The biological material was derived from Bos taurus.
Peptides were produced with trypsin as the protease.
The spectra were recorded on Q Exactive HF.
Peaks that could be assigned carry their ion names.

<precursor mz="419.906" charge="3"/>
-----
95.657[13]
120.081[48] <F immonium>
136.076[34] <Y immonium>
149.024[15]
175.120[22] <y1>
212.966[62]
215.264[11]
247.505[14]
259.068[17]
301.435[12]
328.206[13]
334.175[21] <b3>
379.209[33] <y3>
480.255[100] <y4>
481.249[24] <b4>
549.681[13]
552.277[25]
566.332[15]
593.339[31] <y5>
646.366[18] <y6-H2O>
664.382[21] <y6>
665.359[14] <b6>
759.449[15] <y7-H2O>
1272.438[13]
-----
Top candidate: LGYFLALTGFR 99%
Mods: none
Explained intensity: 63%
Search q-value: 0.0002
Protein match: 3-hydroxyisobutyryl-CoA hydrolase, mitochondrial (HIBCH, Q2HJ73)
Protein positions: 191-201
Species: Bos taurus
Order not shown by the fragments: L1-Y3, G9-F10